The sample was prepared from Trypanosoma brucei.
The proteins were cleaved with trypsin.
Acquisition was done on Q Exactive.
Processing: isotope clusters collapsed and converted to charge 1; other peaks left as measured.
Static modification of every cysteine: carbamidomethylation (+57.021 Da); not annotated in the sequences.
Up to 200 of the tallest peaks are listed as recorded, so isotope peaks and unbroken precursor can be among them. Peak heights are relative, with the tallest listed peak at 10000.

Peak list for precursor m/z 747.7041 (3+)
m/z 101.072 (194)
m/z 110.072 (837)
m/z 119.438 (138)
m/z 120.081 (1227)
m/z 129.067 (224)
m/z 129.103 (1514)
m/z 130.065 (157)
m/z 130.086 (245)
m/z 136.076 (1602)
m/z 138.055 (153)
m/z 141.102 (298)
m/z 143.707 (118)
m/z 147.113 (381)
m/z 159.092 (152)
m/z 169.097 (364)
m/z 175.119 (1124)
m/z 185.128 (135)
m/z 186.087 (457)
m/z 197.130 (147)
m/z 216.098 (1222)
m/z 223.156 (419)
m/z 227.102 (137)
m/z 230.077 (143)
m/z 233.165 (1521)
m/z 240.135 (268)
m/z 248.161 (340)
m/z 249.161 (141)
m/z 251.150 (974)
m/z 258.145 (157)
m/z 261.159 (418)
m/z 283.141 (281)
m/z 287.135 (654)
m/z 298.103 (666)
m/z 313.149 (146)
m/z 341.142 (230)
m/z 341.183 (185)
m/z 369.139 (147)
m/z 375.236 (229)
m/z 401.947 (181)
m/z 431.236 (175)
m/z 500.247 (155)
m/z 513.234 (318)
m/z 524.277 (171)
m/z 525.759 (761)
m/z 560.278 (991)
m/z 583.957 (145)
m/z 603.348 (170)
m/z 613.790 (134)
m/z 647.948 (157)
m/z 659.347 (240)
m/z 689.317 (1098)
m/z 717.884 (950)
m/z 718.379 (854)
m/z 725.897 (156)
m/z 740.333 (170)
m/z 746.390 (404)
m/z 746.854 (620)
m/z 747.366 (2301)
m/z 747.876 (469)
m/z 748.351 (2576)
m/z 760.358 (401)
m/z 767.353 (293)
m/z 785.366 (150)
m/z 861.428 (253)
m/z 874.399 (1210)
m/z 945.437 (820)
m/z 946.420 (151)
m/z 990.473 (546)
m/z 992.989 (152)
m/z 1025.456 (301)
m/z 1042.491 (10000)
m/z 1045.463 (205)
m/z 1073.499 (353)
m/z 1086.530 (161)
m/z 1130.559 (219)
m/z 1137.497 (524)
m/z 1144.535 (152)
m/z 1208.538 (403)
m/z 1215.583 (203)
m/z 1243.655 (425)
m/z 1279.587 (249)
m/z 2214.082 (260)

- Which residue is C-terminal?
  R, arginine.

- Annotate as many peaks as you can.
  175.119 → y1 +R
431.236 → y3 +QQ
560.278 → y4 +E
689.317 → y5 +E
760.358 → y6 +A
874.399 → y7 +N
945.437 → y8 +A
1042.491 → y9 +P
258.145 → b2 +EK
785.366 → b7
500.247 → b9²⁺ +LT
1086.530 → b10 +S
1025.456 → y9-NH3
513.234 → y9-NH3²⁺
240.135 → b2-H2O
767.353 → b7-H2O
141.102 → AP-CO internal
169.097 → AP internal
186.087 → AN internal
227.102 → PE internal
283.141 → PAN internal
101.072 → imm(Q)

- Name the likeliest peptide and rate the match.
    EKEAPETLTSLPANAEEQQR, probability 99%

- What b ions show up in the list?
  b2, b7, b9 and b10.

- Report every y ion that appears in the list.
  y1, y3, y4, y5, y6, y7, y8 and y9.